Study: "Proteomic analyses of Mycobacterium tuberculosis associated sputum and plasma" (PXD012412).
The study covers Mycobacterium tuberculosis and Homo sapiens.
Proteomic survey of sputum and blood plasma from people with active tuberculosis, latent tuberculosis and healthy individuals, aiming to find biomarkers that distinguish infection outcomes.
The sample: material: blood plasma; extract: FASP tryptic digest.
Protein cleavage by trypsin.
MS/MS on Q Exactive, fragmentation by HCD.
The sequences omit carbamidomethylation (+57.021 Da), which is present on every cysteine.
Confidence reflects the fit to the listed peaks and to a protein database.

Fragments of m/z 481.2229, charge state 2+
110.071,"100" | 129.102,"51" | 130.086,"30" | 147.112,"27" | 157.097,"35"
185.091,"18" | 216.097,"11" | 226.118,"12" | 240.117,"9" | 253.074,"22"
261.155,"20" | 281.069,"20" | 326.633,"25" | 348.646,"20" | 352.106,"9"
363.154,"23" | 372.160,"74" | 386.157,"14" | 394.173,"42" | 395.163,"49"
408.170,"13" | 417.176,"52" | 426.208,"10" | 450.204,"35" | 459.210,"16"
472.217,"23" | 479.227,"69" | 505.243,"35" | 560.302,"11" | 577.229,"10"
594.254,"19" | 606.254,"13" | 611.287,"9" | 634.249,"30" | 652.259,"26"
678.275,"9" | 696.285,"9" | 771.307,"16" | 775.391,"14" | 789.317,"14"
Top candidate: no reliable match
Neutral mass: 960.431 Da